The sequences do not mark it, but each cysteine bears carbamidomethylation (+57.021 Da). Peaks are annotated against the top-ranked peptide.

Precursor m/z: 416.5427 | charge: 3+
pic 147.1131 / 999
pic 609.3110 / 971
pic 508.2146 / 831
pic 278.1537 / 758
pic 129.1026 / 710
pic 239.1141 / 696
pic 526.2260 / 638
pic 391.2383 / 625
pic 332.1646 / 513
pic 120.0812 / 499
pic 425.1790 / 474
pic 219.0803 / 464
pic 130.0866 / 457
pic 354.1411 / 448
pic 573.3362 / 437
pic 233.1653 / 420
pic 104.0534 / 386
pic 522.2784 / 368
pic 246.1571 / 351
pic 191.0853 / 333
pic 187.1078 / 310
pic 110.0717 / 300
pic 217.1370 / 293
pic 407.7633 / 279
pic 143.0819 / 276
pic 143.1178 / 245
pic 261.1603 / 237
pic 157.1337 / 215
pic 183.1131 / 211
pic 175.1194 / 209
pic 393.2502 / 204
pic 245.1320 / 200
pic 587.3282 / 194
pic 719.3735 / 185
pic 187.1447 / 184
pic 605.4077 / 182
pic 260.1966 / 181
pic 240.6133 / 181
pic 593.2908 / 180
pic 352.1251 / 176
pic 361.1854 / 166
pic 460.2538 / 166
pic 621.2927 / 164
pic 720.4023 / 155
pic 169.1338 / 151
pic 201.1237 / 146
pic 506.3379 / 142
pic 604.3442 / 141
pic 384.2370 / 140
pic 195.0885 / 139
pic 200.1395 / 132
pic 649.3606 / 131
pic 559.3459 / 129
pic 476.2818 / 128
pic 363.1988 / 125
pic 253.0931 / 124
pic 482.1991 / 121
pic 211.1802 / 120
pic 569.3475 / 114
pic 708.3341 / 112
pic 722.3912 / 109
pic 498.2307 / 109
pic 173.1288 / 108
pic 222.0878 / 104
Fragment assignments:
  147.1131 y1
  278.1537 y2
  391.2383 y3
  522.2784 y4
  609.3110 y5
  722.3912 y6
  239.1141 b2
  354.1411 b3
  425.1790 b4
  526.2260 b5
  129.1026 y1-H2O
  130.0866 y1-NH3
  508.2146 b5-H2O
  708.3341 b7-H2O
  498.2307 a5
  173.1288 int. LS-CO
  183.1131 int. LS-H2O
  191.0853 int. SM-CO
  201.1237 int. LS
  217.1370 int. ML-CO
  219.0803 int. SM
  245.1320 int. ML
  253.0931 int. HD
  332.1646 int. LSM
  104.0534 immonium M
  110.0717 immonium H
Putative peptide: THDATLSMLMK
Certainty: 99%
Mods: none
Chemical formula: C52H90N14O17S2
Matched intensity: 60%
Backbone bonds with an ion: 9 of 10
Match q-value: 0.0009
Neutral mass: 1246.606 Da

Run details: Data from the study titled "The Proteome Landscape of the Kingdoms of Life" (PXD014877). Recorded for this sample: organism: Gallus gallus; fraction: high-pH fraction 7. Proteolysis: trypsin. Fragment spectra were generated by HCD and measured on Q Exactive.